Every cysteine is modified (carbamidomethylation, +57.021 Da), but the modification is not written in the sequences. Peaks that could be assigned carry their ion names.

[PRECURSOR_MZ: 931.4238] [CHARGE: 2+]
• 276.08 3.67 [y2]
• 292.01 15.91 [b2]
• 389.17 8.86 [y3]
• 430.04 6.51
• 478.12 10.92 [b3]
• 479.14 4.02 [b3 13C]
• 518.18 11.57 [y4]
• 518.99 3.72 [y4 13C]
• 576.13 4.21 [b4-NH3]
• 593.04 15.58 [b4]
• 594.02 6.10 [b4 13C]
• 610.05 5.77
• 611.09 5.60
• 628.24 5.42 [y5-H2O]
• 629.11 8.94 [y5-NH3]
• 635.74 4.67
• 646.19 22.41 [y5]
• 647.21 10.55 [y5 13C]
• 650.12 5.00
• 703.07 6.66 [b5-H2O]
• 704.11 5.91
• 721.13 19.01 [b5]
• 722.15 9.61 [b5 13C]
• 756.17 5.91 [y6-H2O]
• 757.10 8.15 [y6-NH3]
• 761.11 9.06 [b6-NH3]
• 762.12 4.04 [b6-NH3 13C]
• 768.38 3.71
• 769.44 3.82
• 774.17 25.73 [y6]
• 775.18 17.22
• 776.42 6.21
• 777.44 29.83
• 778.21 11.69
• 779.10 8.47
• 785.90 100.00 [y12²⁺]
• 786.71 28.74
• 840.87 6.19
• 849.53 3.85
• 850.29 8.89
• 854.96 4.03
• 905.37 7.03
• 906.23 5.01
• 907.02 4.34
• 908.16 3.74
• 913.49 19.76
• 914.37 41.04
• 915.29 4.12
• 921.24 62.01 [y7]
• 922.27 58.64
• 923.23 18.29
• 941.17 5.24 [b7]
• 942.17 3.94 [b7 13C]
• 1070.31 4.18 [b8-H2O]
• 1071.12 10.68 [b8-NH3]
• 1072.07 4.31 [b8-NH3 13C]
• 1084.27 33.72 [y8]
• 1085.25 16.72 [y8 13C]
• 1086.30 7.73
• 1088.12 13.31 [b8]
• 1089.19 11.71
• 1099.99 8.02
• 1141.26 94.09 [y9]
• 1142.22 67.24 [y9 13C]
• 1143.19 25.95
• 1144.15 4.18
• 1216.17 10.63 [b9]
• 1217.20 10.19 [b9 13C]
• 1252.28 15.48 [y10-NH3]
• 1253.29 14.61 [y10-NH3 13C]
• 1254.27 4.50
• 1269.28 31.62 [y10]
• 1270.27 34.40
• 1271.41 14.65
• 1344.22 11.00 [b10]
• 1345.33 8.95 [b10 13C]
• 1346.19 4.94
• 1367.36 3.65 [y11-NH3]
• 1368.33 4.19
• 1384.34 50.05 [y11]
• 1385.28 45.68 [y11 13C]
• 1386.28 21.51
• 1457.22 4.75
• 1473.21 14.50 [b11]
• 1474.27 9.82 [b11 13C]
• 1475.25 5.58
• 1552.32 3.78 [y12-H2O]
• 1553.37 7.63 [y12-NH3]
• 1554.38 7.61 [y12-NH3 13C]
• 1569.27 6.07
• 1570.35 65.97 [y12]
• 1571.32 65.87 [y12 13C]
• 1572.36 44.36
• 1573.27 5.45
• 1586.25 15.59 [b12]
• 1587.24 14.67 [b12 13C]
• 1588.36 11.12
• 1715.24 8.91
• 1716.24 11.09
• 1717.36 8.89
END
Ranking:
1) YQWDQGYFQQEIEK (high, 99%)
PTMs: none
Formula: C86H116N20O27
Calculated mass: 1860.8319 Da
Matched intensity: 64%
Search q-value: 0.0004
Precursor neutral mass: 1860.833 Da
Residues the ladder does not order: Y1-Q2, E13-K14

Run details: Sample organism: Ceratopteris richardii. Sample conditions: run type: fraction series; material: frond extract; extract: native extract, size exclusion chromatography. The protein sample was treated with trypsin for digestion. The mass spectrometer used for acquisition was Orbitrap Fusion. Expect fragment mass errors of up to 0.5 m/z.